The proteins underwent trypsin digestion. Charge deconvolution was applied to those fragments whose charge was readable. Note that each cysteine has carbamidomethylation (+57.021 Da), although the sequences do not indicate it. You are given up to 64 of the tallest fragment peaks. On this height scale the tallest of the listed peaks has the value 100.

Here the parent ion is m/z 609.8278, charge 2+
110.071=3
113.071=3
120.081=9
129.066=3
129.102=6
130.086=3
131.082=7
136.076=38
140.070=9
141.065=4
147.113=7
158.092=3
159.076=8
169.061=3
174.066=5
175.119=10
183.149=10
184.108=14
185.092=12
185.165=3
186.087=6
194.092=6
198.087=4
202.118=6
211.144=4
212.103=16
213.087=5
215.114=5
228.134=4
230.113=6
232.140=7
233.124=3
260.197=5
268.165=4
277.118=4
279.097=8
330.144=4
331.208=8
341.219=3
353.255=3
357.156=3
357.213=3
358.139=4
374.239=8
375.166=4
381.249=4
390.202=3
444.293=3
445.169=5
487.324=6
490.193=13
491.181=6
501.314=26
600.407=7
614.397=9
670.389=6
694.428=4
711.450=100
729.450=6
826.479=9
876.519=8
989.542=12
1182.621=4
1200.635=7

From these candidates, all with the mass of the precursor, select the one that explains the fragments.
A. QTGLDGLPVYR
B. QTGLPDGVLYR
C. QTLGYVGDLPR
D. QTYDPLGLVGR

D, QTYDPLGLVGR. A count of matched b and y ions gives 3 for A, 3 for B, 3 for C and 10 for D.

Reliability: very high
Ions assigned: 136.076: imm(Y); 158.092: y1-NH3; 175.119: y1; 183.149: internal-PL-CO; 202.118: a2; 211.144: internal-PL; 212.103: b2-H2O; 213.087: b2-NH3; 215.114: y2-NH3; 230.113: b2; 232.140: y2; 268.165: internal-PLG; 279.097: internal-YD; 331.208: y3; 375.166: b3-H2O; 381.249: internal-PLGL; 444.293: y4; 490.193: b4-H2O; 491.181: b4-NH3; 501.314: y5; 614.397: y6; 694.428: y7-NH3; 711.450: y7; 826.479: y8; 989.542: y9